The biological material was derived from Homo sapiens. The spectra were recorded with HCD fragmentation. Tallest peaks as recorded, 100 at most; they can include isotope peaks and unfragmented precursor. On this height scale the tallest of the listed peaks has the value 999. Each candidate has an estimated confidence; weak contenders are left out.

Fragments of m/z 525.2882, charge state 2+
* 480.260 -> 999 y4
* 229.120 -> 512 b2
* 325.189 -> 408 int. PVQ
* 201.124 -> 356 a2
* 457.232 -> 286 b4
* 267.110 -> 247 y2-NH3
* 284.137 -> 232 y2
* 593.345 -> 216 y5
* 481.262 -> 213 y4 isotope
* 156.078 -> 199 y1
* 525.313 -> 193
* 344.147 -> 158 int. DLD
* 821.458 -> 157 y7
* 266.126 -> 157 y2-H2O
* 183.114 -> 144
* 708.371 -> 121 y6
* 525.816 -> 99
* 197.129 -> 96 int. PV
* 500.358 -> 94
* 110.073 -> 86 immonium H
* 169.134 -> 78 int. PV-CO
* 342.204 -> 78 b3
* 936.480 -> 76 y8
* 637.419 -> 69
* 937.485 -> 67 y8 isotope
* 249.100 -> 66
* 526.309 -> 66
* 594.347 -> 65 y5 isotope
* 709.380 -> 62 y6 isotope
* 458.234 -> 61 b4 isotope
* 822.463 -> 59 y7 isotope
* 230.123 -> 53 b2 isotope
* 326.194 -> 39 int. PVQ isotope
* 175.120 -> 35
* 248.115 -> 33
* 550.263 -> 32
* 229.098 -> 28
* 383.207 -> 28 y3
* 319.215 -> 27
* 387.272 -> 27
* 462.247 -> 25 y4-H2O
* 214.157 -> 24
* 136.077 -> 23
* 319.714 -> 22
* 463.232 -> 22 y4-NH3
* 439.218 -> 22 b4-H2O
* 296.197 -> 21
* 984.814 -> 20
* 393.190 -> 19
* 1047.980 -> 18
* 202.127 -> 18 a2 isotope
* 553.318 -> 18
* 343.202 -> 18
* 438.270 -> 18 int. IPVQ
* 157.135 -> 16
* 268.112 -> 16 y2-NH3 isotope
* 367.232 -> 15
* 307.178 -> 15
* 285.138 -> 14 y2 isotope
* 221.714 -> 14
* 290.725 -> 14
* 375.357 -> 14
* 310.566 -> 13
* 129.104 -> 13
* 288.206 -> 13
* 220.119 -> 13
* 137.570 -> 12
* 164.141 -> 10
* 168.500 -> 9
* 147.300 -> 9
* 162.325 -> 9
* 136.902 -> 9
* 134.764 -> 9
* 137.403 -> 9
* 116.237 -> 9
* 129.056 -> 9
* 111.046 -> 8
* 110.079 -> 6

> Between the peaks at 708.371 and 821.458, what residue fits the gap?
The two peaks differ by 113.087; this matches leucine or isoleucine (L/I), residue mass 113.084.

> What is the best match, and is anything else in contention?
  LDLDIPVQH (secure)